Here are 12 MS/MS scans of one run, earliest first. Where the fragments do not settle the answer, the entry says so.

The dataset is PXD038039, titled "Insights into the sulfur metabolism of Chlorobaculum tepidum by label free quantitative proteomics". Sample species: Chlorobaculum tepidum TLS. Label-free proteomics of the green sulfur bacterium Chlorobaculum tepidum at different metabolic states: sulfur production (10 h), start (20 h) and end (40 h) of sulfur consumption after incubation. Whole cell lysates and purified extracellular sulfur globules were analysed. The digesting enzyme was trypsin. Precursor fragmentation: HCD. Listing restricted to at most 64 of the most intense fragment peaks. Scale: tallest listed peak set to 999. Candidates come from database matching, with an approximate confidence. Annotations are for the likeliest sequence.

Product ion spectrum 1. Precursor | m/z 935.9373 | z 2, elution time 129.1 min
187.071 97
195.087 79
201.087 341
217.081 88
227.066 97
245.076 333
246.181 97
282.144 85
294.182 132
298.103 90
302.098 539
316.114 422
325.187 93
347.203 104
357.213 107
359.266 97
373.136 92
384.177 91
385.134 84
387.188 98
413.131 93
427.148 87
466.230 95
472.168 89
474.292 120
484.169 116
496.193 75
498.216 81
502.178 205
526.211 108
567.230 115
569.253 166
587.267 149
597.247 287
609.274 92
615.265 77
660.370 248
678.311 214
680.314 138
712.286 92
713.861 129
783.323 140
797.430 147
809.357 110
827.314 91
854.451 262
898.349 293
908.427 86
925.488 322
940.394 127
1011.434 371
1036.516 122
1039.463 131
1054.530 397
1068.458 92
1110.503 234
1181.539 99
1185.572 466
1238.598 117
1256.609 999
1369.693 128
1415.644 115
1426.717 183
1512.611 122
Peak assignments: int. EG 187.071, int. GH 195.087, b2+ 201.087, int. ED-CO 217.081, int. ED-H2O 227.066, int. ED 245.076, y2+ 246.181, b3-H2O+ 298.103, int. DEG 302.098, b3+ 316.114, y3+ 359.266, b4-H2O+ 427.148, y4+ 474.292, b5-H2O+ 484.169, int. GHWD 496.193, b5+ 502.178, a6+ 587.267, b6-H2O+ 597.247, b6+ 615.265, y5+ 660.370, y13++ 713.861, y6+ 797.430, y7+ 854.451, y8+ 925.488, y9-H2O+ 1036.516, y9+ 1054.530, y10+ 1185.572, y11-H2O+ 1238.598, y11+ 1256.609, y12+ 1369.693, y13+ 1426.717, b14+ 1512.611
Assignment: AEDEGIAMEAGHWDLVK [near certain, 99%]
Chemical formula: C81H123N21O28S
Matched intensity: 63%
Residues whose order the peaks leave open: A1-E2, V16-K17

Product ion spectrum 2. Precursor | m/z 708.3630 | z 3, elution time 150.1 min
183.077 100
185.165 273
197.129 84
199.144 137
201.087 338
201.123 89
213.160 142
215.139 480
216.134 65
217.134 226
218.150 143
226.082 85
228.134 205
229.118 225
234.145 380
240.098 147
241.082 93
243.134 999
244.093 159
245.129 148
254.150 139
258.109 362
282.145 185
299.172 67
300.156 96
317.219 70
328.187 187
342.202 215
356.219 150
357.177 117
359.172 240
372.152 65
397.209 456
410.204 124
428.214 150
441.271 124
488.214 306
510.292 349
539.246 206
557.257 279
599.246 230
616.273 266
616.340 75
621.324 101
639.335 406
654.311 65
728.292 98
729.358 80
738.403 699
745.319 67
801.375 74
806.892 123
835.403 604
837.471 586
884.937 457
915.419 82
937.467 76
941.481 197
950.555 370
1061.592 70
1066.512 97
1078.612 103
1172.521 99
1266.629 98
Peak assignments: b2-H2O+ 183.077, b2+ 201.087, y2-H2O+ 216.134, y2+ 234.145, b3-H2O+ 282.145, int. AVQ 299.172, b3+ 300.156, int. VVE 328.187, int. VEL 342.202, int. VQE 357.177, int. PFN 359.172, int. NEQ 372.152, y3+ 397.209, b4-H2O+ 410.204, b4+ 428.214, int. LVVE 441.271, int. EPFN 488.214, y4+ 510.292, b5-H2O+ 539.246, b5+ 557.257, int. PFNEQ 616.273, y5-H2O+ 621.324, y5+ 639.335, b6+ 654.311, int. PFNEQL 729.358, y6+ 738.403, b7+ 801.375, y7+ 837.471, b8+ 915.419, y8+ 950.555, y9-NH3+ 1061.592, y9+ 1078.612, b10+ 1172.521
Assignment: EAVQEPFNEQLVVELYSK as its M+1 isotope [near certain, 99%]
Chemical formula: C96H148N22O32
Matched intensity: 52%
Residues whose order the peaks leave open: E1-A2, S17-K18

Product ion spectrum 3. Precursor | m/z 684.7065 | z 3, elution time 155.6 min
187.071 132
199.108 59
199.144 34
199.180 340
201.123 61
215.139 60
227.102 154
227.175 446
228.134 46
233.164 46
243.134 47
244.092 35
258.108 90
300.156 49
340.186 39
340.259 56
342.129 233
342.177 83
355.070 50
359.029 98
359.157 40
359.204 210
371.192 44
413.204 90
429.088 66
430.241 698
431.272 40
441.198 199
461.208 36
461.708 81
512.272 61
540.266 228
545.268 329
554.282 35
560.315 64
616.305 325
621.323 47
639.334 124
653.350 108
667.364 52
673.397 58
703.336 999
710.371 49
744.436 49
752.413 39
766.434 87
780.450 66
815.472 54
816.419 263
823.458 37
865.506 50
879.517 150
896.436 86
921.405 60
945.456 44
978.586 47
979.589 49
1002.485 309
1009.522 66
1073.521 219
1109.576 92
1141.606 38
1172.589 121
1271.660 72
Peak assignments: int. GE 187.071, int. PE-CO 199.108, int. VV 199.144, a2+ 199.180, int. IS 201.123, int. EI-CO 215.139, int. PE 227.102, b2+ 227.175, int. VAG 228.134, int. EI 243.134, int. AGE 258.108, int. GEI 300.156, int. LPE 340.186, b3+ 340.259, int. PED 342.129, y3-NH3+ 342.177, y3+ 359.204, int. AGEI 371.192, y4+ 430.241, int. PEDV 441.198, int. PEDVV 540.266, y5+ 545.268, y6+ 616.305, int. PEDVVV 639.334, y7+ 703.336, b7+ 780.450, y8+ 816.419, b8+ 879.517, y9+ 945.456, b9+ 978.586, b9+ isotope 979.589, y10+ 1002.485, y11+ 1073.521, y12+ 1172.589, y13+ 1271.660
Assignment: LLLPEDVVVAGEISADAPSR as its M+1 isotope [near certain, 99%]
Chemical formula: C90H151N23O31
Matched intensity: 79%
Residues whose order the peaks leave open: P4-V7, P18-R20

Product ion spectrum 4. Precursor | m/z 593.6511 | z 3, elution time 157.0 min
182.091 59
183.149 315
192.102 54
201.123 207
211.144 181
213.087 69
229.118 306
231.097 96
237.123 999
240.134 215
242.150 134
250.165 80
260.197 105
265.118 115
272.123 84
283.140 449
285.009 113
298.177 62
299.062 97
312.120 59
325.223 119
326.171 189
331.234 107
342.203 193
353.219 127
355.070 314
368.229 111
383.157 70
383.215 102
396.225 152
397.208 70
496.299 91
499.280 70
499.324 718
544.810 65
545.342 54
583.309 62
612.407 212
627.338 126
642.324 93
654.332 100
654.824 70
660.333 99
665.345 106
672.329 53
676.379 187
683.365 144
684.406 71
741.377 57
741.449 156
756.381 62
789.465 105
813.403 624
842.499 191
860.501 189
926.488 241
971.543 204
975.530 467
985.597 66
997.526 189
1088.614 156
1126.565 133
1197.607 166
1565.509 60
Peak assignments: a2+ 237.123, int. PAA 240.134, y5++ 250.165, y2+ 260.197, b2+ 265.118, int. PAN 283.140, y3+ 331.234, int. IPAA 353.219, int. PANL 396.225, y5+ 499.324, y6+ 612.407, b6-H2O+ 642.324, b6+ 660.333, y7+ 741.449, y8+ 842.499, y9+ 971.543
Assignment: TYPANLFETEIPAALK as its M+1 isotope [near certain, 99%]
Chemical formula: C83H128N18O25
Matched intensity: 37%
Residues whose order the peaks leave open: T1-Y2, P3-L6, P12-A13, L15-K16

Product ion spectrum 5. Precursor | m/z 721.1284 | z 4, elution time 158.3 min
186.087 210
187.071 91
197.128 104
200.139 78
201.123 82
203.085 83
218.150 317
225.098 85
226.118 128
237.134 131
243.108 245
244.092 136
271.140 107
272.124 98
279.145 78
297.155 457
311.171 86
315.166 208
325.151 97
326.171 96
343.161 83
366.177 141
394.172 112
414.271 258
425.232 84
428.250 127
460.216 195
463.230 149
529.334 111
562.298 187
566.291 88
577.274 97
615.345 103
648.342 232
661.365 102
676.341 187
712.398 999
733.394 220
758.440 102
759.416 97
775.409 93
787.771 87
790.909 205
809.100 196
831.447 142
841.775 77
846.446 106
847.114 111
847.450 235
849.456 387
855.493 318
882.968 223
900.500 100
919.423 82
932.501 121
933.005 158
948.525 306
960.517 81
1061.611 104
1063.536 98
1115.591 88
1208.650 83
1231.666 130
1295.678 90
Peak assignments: b2+ 187.071, int. PV 197.128, y2-H2O+ 200.139, y2-NH3+ 201.123, y2+ 218.150, int. HV 237.134, b3+ 244.092, int. GVN 271.140, int. N[+0.9840]GV 272.124, int. VNP 311.171, a4+ 315.166, b4-H2O+ 325.151, int. PVE 326.171, b4+ 343.161, int. VEH 366.177, y4+ 414.271, y8++ 425.232, b9++ 460.216, int. PVEH 463.230, int. PVEHV 562.298, int. PSNPVA 566.291, y6+ 615.345, y12++ 648.342, int. PVEHVV 661.365, y7+ 712.398, y14++ 733.394, y15++ 790.909, y23+++ 809.100, y8-H2O+ 831.447, y24+++ 847.114, y16++ 847.450, y8+ 849.456, y17++ 882.968, y18-CH4SO++ 900.500, b9+ 919.423, y18++ 932.501, y18++ isotope 933.005, y9+ 948.525, y10+ 1061.611, y11+ 1208.650, y12+ 1295.678
Assignment: AN[+0.9840]GVNPVEHVVALDGLSM[+15.9949]IVHPSNPVAK [very likely, 95%]
Chemical formula: C126H205N35O40S
Matched intensity: 69%
Residues whose order the peaks leave open: A1-N2, P6-H9, G15-L16, S23-N24, P25-V26, A27-K28

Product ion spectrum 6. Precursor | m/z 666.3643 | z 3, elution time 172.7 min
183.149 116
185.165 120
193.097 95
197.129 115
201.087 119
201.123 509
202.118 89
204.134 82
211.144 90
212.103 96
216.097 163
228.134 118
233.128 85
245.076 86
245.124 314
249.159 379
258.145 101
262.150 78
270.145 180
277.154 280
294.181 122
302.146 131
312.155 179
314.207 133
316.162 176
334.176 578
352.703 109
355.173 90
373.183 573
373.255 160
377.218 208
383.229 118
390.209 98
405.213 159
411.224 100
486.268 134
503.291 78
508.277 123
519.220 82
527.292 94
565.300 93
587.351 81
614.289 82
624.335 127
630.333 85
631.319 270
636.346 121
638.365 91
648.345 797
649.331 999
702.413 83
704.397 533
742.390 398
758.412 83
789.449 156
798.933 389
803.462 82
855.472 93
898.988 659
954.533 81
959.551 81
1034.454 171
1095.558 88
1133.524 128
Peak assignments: none made
Assignment: no peptide assigned

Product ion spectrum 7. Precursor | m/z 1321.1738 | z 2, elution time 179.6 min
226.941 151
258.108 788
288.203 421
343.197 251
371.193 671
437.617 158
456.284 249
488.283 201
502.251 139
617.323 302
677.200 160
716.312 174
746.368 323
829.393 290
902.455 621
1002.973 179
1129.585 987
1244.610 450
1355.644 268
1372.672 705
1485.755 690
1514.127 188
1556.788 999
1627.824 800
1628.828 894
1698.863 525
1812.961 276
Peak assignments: b3+ 258.108, y2+ 288.203, a4+ 343.197, b4+ 371.193, y4+ 488.283, y5+ 617.323, y6+ 746.368, b8+ 829.393, y8+ 902.455, y10+ 1129.585, y11+ 1244.610, y12-NH3+ 1355.644, y12+ 1372.672, y13+ 1485.755, y14+ 1556.788, y15+ 1627.824, y15+ isotope 1628.828, y16+ 1698.863
Assignment: AGEIITDELAAAIQDNIGVEEAEIR as its M+1 isotope [near certain, 99%]
Chemical formula: C112H186N30O43
Matched intensity: 86%
Residues whose order the peaks leave open: A1-E3, I5-E8, N16-I17, G18-V19, A22-E23, I24-R25

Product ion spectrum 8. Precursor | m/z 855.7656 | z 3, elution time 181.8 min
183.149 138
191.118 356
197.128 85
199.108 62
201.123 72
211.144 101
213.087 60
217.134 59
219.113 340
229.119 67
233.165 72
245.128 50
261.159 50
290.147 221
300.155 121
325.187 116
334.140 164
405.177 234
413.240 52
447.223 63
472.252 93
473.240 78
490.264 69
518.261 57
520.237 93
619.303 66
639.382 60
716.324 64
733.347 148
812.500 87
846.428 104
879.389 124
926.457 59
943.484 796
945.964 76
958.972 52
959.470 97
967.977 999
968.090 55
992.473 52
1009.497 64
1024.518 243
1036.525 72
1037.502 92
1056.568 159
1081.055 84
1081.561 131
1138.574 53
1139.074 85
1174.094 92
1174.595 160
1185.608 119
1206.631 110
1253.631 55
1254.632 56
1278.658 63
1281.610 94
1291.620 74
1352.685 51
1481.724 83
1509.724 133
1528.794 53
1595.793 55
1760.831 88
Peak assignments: int. LP-CO 183.149, a2+ 191.118, int. TP 199.108, int. VT 201.123, int. LP 211.144, int. PF-CO 217.134, b2+ 219.113, int. DI 229.119, int. PF 245.128, b3+ 290.147, int. ADI 300.155, int. PLN 325.187, int. FAD 334.140, b4+ 405.177, int. ADIL 413.240, int. FADI 447.223, int. PFVE 473.240, a5+ 490.264, b5+ 518.261, y4+ 520.237, y5+ 619.303, y6-NH3+ 716.324, y6+ 733.347, y7+ 846.428, y8-NH3+ 926.457, y8+ 943.484, y17-H2O++ 958.972, y17-NH3++ 959.470, y17++ 967.977, y18++ 1024.518, y9+ 1056.568, y19++ 1081.055, y19++ isotope 1081.561, y20++ 1138.574, y20++ isotope 1139.074, y21++ 1174.094, y21++ isotope 1174.595, y10+ 1185.608, b12+ 1281.610, a14+ 1481.724, b14+ 1509.724, y13+ 1528.794
Assignment: AFADILPEGTPFVELPLNVTEDR, carrying a sodium ion in place of a proton (+21.982 Da) at an undetermined site [very likely, 90%]

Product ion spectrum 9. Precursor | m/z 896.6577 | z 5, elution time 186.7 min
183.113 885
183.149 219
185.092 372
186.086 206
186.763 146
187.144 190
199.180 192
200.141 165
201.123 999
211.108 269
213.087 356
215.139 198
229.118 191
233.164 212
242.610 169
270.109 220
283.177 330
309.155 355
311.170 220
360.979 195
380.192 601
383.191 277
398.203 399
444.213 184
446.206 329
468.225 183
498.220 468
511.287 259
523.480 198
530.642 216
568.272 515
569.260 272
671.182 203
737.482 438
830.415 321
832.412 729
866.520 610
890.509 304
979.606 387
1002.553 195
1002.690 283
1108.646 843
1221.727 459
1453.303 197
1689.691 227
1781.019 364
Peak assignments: y3-NH3++ 200.141, a2+ 201.123, b2-H2O+ 211.108, b2+ 229.118, int. PDG 270.109, int. PGK 283.177, int. PDGI 383.191, int. N[+0.9840]PGK 398.203, int. PSFN 446.206, y6+ 737.482, y7+ 866.520, y15++ 890.509, y8+ 979.606, y9+ 1108.646, y10+ 1221.727
Assignment: EVDPDGIMN[+0.9840]PGKLEDYEALNHIFTPSFNLLELEAHILKR [long shot, 20%] / EVDPDGIMNPGKLEDYEALN[+0.9840]HIFTPSFNLLELEAHILKR [long shot, 20%] / EVDPDGIMNPGKLEDYEALNHIFTPSFNLLELEAHILKR as its M+1 isotope [long shot, 15%]

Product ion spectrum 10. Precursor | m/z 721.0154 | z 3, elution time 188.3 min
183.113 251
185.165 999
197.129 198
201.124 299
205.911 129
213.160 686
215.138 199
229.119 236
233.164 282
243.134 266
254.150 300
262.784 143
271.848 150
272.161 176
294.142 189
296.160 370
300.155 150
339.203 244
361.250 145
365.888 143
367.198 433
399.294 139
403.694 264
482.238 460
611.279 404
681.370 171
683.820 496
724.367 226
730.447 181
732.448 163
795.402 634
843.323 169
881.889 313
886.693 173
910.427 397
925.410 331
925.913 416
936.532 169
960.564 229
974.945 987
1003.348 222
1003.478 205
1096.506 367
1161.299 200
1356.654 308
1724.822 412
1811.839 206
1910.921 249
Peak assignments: a2+ 185.165, b2+ 213.160, int. IE-CO 215.138, int. IE 243.134, int. PGV 254.150, int. DAI 300.155, y4+ 482.238, y5+ 611.279, y6+ 724.367, y7+ 795.402, y15++ 881.889, y8+ 910.427, y16++ 925.410, y16++ isotope 925.913, y17++ 974.945, y9+ 1096.506, y11+ 1356.654
Assignment: LVVSPGVDFIWDAIEGYSR, carrying a calcium ion in place of two protons (+37.947 Da) at an undetermined site [very likely, 90%]

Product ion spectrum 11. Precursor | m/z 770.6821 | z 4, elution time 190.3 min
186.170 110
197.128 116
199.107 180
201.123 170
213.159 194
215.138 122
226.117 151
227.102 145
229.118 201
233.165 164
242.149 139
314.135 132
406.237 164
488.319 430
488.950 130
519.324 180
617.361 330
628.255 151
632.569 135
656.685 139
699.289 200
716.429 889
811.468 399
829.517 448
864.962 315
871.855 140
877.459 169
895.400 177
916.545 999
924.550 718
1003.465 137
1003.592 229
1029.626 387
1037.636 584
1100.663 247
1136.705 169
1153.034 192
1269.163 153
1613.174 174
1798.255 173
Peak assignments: int. TL-H2O 197.128, int. PE-CO 199.107, int. LS 201.123, int. LV 213.159, int. TL 215.138, int. QP 226.117, int. PE 227.102, int. DI 229.118, int. PES 314.135, b8++ 406.237, y4+ 488.319, b10++ 519.324, y5+ 617.361, int. PESGEQ 628.255, y6+ 716.429, b8+ 811.468, y7+ 829.517, y8+ 916.545, b9+ 924.550, y9+ 1029.626, b10+ 1037.636, y10+ 1100.663, b11+ 1136.705
Assignment: KLGVDINALLVSQPESGEQALSIVETLVR as its M+1 isotope [very likely, 90%]
Chemical formula: C135H232N36O45
Matched intensity: 72%
Residues whose order the peaks leave open: K1-A8, S12-Q19, T26-R29

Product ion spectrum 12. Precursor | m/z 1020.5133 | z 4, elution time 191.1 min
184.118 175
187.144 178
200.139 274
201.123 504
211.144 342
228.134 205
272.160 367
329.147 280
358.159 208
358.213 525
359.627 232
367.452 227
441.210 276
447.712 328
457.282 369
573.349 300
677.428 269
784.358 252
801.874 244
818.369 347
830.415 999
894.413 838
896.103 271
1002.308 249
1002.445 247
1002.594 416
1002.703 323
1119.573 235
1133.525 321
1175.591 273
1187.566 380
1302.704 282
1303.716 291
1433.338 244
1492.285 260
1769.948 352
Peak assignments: a2+ 200.139, b2+ 228.134, y8++ 447.712, y8-CH4SO+ 830.415, y8+ 894.413, y19-NH3++ 1002.445, y11-CH4SO+ 1187.566
Assignment: NLVQENTLTVNDLVFPLFVMPGTNAVEEVPSM[+15.9949]PGSFR as its M+1 isotope [toss-up, 45%] / NLVQENTLTVNDLVFPLFVMPGTNAVEEVPSMP[+15.9949]GSFR as its M+1 isotope [long shot, 5%]